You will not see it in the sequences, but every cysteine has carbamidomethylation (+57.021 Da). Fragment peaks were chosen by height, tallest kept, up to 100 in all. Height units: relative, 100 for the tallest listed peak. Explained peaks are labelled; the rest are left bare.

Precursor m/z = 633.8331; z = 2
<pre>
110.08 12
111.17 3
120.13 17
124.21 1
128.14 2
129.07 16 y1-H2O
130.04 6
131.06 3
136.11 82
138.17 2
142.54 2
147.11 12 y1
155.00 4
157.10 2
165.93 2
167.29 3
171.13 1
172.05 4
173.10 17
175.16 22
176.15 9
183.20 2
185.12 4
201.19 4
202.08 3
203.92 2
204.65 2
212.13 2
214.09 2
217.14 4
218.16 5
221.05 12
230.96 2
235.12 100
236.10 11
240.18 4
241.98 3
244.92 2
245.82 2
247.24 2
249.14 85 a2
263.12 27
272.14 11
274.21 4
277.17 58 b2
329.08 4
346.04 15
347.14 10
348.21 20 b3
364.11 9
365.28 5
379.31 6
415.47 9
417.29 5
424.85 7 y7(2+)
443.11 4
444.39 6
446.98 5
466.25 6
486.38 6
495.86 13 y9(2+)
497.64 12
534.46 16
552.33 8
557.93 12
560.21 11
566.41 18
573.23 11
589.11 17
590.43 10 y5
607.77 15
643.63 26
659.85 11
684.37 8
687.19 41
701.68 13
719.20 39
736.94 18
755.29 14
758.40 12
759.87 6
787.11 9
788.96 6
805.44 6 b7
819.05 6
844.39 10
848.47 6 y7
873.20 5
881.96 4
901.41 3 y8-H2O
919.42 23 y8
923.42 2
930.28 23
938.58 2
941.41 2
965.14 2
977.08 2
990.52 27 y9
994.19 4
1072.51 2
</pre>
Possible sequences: {"YLAAEEKDTVK": "99%"}
PTMs: none | Theoretical neutral mass: 1265.6503 Da | Precursor error: +1.0 ppm | Matched intensity: 25% | Bond coverage: 6 of 10 | Residues the ladder does not order: Y1-L2, D8-V10

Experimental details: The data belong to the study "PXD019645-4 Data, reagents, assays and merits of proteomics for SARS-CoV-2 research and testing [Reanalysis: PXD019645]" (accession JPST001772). Spectral libraries for DIA and PRM assays of viral proteins were also generated. Proteins were proteolysed with trypsin. Instrument | Orbitrap Fusion Lumos. Fragment tolerance: 0.5 m/z.